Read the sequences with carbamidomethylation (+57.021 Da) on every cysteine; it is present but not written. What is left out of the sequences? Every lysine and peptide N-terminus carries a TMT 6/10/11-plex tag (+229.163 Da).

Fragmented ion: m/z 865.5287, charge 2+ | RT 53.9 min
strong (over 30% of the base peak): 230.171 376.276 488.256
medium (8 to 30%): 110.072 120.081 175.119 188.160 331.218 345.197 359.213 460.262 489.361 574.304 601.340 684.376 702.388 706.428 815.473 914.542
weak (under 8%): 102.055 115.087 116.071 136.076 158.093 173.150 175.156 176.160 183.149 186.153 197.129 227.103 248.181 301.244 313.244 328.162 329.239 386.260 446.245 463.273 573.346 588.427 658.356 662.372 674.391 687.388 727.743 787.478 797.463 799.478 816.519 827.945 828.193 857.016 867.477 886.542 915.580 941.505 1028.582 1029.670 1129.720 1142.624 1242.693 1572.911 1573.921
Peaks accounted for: y1 +K 376.276; y2 +L 489.361; y3 +V 588.427; y5 +NN 816.519; y6 +V 915.580; y8 +TL 1129.720; b1 +E 359.213; b2 +E 488.256; b3 +L 601.340; b4 +T 702.388; b5 +L 815.473; b6 +V 914.542; b7 +N 1028.582; b8 +N 1142.624; b4-H2O 684.376; b5-H2O 797.463; a1 331.218; a2 460.262; a3 573.346; a4 674.391; a5 787.478; a6 886.542; parent-NH3 2+ 857.016; internal VNN 328.162; E immonium 102.055; intact tag 230.171
Candidate sequences:
  EELTLVNNVLK (99%)
Modified residues: only the fixed ones
Formula: C72[13C]8H138N16[15N]2O23
Error: +2.1 ppm
Matched intensity: 64%
Cleavages seen: 10 of 10
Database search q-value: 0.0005
From protein: Protein PHTF2 (Phtf2, Q8CB19)
Neutral mass: 1729.043 Da
Order not fixed by the main ion series: none

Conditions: Sample source (organism): Mus musculus. Recorded for this sample: strain: C57BL/6 background; material: tibialis anterior muscle; health: mixed: healthy and Duchenne muscular dystrophy models; multiplexed genotypes: wild type, mdx, mdx52 (3 mice each); fraction: IEF fraction 45. Digest: trypsin. Note that the data were acquired on Q Exactive with HCD fragmentation.